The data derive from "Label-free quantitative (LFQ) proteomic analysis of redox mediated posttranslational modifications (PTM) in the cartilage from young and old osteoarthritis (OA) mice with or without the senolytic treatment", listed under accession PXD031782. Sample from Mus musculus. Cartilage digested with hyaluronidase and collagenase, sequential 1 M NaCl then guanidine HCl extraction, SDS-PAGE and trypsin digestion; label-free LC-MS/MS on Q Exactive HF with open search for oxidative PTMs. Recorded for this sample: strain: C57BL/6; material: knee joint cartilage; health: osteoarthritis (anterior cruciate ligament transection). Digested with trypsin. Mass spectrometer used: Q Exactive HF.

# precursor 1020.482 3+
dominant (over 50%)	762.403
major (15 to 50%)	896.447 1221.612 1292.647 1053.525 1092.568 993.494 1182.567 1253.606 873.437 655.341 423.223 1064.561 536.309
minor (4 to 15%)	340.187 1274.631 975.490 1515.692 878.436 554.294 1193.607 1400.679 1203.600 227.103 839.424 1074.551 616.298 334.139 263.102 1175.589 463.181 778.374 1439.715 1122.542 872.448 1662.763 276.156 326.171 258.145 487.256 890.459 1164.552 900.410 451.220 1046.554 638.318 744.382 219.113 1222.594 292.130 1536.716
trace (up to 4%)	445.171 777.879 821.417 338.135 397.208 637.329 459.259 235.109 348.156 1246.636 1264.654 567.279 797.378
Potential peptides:
#1 (+57.02)-VSVMANTPSGPVEAFDFAEYQPELFEK: 0.25
Fragment matches:
ion	m/z
y6	762.40
y8	1053.53
y9	1182.57
y10	1253.61
y7-NH3	873.44
y3	423.22
y4	536.31
PEL internal	340.19
y12	1515.69
y11	1400.68
PE internal	227.10
PELFE internal	616.30
AFD internal	334.14
FD internal	263.10
EAFD internal	463.18
y7-H2O	872.45
y13	1662.76
y2	276.16
PVE internal	326.17
y2-H2O	258.15
PELF internal	487.26
y7	890.46
y9-H2O	1164.55
y6-H2O	744.38
AF internal	219.11
YQ internal	292.13
PVEA internal	397.21
FD-CO internal	235.11
EAF internal	348.16
PSGPVE internal	567.28